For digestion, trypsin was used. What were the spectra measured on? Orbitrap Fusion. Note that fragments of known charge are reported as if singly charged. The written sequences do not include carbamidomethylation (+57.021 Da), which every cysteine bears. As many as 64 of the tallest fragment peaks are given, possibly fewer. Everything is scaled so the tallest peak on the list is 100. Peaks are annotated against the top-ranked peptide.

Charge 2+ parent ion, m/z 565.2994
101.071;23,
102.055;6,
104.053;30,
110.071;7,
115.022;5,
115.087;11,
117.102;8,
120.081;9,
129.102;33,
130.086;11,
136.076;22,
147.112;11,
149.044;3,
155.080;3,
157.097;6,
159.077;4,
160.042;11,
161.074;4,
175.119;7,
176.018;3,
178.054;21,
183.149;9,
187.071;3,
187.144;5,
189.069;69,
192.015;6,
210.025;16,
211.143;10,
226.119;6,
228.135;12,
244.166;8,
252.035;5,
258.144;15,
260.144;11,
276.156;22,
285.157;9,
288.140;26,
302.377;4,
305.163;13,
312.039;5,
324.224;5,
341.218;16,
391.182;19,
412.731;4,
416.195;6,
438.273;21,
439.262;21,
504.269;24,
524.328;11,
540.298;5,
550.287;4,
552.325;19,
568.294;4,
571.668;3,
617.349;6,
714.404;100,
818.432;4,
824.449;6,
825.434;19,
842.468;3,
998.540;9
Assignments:
101.071 → Q immonium
102.055 → E immonium
104.053 → M immonium
129.102 → y1-H2O
130.086 → y1-NH3
147.112 → y1
157.097 → internal-GV
161.074 → a2
183.149 → internal-PI-CO
189.069 → b2
211.143 → internal-PI
226.119 → internal-QP
228.135 → internal-VQ
258.144 → y2-H2O
260.144 → a3
276.156 → y2
285.157 → internal-GVQ
288.140 → b3
391.182 → y3
412.731 → y7-H2O^2
416.195 → b4
438.273 → internal-VQPI
504.269 → y4
568.294 → internal-PIIDE
617.349 → y5
714.404 → y6
824.449 → y7-H2O
825.434 → y7-NH3
842.468 → y7
998.540 → y9
First choice: MGVQPIIDEK
Certainty: 99%
Modified residues: none
Formula: C49H84N12O16S
Precursor mass error: -0.6 ppm
Explained intensity: 67%
Bonds covered: 9 of 9
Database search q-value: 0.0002
Order not fixed by the main ion series: none